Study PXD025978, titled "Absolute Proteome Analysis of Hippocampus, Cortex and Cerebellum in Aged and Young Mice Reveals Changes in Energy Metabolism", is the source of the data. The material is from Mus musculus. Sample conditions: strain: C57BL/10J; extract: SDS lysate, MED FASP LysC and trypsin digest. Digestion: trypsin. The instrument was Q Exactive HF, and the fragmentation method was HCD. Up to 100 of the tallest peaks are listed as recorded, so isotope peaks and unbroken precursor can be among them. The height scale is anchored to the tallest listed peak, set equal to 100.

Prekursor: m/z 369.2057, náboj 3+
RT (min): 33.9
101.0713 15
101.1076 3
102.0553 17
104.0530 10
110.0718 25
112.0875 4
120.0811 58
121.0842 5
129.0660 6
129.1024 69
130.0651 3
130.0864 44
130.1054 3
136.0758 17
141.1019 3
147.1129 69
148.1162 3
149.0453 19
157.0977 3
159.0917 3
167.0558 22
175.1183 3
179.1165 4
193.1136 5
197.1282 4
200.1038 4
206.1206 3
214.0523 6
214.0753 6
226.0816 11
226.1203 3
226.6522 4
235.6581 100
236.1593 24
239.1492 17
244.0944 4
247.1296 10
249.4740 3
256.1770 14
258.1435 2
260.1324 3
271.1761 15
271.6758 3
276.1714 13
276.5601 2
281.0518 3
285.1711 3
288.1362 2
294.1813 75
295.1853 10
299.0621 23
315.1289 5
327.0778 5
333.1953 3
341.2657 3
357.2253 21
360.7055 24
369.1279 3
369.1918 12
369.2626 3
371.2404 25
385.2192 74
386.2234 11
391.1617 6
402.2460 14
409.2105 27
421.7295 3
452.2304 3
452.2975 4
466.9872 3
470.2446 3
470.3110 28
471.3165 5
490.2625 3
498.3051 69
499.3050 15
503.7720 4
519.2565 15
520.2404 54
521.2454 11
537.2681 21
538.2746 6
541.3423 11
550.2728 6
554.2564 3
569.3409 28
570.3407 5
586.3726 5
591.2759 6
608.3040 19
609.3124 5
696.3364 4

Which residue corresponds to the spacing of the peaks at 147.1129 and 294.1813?
The gap is 147.0684, which matches phenylalanine (F), residue mass 147.0684.

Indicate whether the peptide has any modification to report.
Negative.

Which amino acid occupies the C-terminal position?
Lysine, symbol K.

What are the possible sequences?
VREIAQDFK (99%)

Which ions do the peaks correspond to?
101.07 Imm-Q; 101.11 Imm-K; 102.06 Imm-E; 112.09 Imm-R-NH3; 120.08 b2-NH3^2+; 129.10 y1-H2O; 130.09 y1-NH3; 130.11 y1-H2O M+1; 147.11 y1; 148.12 y1 M+1; 193.11 b3^2+; 200.10 internal AQ; 239.15 b2-NH3; 244.09 internal QD; 256.18 b2; 260.13 y4-H2O^2+; 276.17 b5-H2O^2+; 285.17 b5^2+; 294.18 y2; 295.19 y2 M+1; 315.13 internal AQD; 357.23 a3; 385.22 b3; 386.22 b3 M+1; 391.16 internal QDF; 409.21 y3; 470.31 a4; 471.32 a4 M+1; 498.31 b4; 499.31 b4 M+1; 503.77 y8^2+; 519.26 y4-H2O; 520.24 y4-NH3; 521.25 y4-NH3 M+1; 537.27 y4; 538.27 y4 M+1; 541.34 a5; 569.34 b5; 570.34 b5 M+1; 591.28 y5-NH3; 608.30 y5; 609.31 y5 M+1

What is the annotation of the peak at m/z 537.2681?
m/z 537.2681 is labelled y4, which refers to the last 4 residues (QDFK), charge 1+.

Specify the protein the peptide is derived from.
Histone H3.3 (H3-3a, P84244), residues 72 to 80; number of other genes with the same peptide: 8.